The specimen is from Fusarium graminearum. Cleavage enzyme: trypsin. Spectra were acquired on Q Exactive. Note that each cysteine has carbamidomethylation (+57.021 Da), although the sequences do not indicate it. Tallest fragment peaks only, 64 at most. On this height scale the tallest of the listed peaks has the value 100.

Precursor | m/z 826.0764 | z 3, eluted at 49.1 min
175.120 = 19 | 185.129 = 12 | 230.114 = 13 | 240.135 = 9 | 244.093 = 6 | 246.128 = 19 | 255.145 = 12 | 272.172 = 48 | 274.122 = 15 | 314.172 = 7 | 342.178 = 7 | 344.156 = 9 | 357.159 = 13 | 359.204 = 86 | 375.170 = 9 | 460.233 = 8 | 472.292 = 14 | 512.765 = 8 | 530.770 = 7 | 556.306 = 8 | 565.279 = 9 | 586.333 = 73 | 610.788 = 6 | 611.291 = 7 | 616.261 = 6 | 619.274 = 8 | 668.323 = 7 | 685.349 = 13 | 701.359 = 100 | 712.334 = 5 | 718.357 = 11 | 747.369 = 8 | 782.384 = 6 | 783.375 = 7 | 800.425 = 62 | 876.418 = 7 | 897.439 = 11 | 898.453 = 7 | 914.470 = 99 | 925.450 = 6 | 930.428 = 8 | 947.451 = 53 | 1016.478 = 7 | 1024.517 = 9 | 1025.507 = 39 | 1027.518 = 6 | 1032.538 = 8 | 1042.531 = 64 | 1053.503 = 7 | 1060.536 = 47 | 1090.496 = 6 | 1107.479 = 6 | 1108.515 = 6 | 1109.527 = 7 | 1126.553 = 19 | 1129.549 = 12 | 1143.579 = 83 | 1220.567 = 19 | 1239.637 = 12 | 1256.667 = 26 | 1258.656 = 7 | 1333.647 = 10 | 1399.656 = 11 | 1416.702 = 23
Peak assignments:
- 175.120: y1
- 185.129: b2
- 230.114: internal TQ
- 244.093: internal NE
- 246.128: internal LC-CO
- 255.145: y2-NH3
- 272.172: y2
- 274.122: internal LC
- 314.172: b3
- 342.178: y3-NH3
- 344.156: internal TQN
- 357.159: internal CLT-H2O
- 359.204: y3
- 375.170: internal CLT
- 472.292: y4
- 512.765: y9-H2O 2+
- 530.770: b9 2+
- 556.306: b5
- 586.333: y5
- 610.788: b10 2+
- 611.291: b10 2+ M+1
- 668.323: b6-NH3
- 685.349: b6
- 701.359: y6
- 800.425: y7
- 897.439: y8-NH3
- 914.470: y8
- 930.428: b8-NH3
- 947.451: b8
- 1024.517: y9-H2O
- 1025.507: y9-NH3
- 1032.538: a9
- 1042.531: y9
- 1060.536: b9
- 1126.553: y10-NH3
- 1143.579: y10
- 1220.567: b10
- 1239.637: y11-NH3
- 1256.667: y11
- 1333.647: b11
- 1399.656: y12-NH3
- 1416.702: y12
Proposed sequence: LAEKNEDFLCLTQNVDNISPR (confident)
Modified residues: only the fixed ones | Formula: C105H170N30O37S | Error: +0.4 ppm | Explained intensity: 87% | Bonds covered: 17 of 20 | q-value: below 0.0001 | Organism: Gibberella zeae | Neutral mass: 2475.207 Da